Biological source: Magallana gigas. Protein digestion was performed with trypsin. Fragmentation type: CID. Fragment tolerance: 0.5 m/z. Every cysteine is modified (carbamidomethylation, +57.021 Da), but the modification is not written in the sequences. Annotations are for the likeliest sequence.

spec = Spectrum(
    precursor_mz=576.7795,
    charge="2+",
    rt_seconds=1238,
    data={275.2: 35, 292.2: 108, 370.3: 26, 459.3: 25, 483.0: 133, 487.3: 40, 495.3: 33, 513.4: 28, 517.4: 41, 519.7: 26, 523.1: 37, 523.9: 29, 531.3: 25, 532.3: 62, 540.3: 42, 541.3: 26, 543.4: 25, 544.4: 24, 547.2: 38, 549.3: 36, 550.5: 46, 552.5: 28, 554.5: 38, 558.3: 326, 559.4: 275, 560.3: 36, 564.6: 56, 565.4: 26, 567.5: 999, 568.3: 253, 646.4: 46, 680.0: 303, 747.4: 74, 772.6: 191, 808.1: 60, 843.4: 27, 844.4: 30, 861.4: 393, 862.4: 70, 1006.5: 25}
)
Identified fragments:
m/z 275.2: b2-NH3
m/z 292.2: b2
m/z 370.3: y3-H2O
m/z 495.3: y8++
m/z 517.4: y4
m/z 567.5: prec-H2O++
m/z 646.4: y5
m/z 843.4: y7-H2O
m/z 844.4: y7-NH3
m/z 861.4: y7
m/z 862.4: y7 isotope
m/z 1006.5: b8
Rank 1: YQNTEEQIK (99%)
Modified residues: none; Molecular formula: C49H77N13O19; Monoisotopic mass: 1151.5459 Da; Mass error: -1.2 ppm; Share of listed intensity explained: 44%; Bond coverage: 5 of 8; Stretches of unproven order: N3-T4, E6-I8